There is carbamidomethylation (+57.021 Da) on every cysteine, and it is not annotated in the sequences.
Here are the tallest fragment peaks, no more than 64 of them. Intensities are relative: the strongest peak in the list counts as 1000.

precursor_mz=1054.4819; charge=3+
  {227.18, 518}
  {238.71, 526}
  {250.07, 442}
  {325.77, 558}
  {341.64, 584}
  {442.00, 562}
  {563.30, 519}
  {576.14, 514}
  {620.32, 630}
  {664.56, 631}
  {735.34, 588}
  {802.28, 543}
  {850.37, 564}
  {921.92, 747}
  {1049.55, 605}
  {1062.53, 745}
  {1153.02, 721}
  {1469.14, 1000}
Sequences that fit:
1. IIEEGMGQTISCPAHSCDILVDDNTVMR | low
Precursor neutral mass: 3160.424 Da
Peak labels: 227.18 b2, 620.32 y5, 735.34 y6, 850.37 y7, 921.92 y16++, 1062.53 y9

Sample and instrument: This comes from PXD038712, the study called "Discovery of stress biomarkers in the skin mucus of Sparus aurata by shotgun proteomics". The analysed material came from Sparus aurata. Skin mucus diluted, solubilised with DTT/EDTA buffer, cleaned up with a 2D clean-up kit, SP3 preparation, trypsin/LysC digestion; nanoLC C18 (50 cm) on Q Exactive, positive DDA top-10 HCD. Experimental condition: material: skin mucus; treatment: hypoxia. Cleavage enzyme: trypsin. The measurements were made on Q Exactive.